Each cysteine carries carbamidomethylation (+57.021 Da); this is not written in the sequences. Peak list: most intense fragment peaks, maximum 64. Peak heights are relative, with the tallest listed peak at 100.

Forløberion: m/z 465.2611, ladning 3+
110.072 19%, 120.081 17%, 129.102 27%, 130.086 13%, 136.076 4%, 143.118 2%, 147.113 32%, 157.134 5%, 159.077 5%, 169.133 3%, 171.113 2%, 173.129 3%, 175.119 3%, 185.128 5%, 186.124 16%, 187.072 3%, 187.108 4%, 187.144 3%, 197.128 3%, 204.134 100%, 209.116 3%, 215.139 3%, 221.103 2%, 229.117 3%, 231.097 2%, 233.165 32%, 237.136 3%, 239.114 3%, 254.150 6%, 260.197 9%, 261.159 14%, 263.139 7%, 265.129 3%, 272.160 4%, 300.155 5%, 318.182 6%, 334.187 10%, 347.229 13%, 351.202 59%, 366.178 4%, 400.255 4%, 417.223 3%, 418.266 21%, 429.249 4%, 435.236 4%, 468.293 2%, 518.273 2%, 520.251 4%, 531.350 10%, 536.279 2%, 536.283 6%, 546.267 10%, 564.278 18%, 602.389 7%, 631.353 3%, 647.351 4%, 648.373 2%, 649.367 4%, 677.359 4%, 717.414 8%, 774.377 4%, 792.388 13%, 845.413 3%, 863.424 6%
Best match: PVHTELDALASLK, high
Mass error: +0.1 ppm | Bonds covered: 11 of 12 | Observed mass: 1392.761 Da | Stretches of unproven order: P1-V2
Annotated peaks: immonium H (110.072); y1-H2O (129.102); y1-NH3 (130.086); y1 (147.113); a2 (169.133); b2 (197.128); b4-H2O++ (209.116); LAS-H2O internal (254.150); y2 (260.197); LAS internal (272.160); LDA internal (300.155); b3 (334.187); y3 (347.229); y4-H2O (400.255); b4-H2O (417.223); y4 (418.266); b4 (435.236); y5 (531.350); a5 (536.283); b5-H2O (546.267); b5 (564.278); y6 (602.389); a6 (649.367); b6 (677.359); y7 (717.414); b7-H2O (774.377); b7 (792.388); b8-H2O (845.413); b8 (863.424)

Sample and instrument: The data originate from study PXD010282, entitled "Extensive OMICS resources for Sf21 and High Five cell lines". The study covers Spodoptera frugiperda and Trichoplusia ni. Protein cleavage by trypsin. Fragment peaks have been charge-reduced to 1+ wherever their charge could be determined.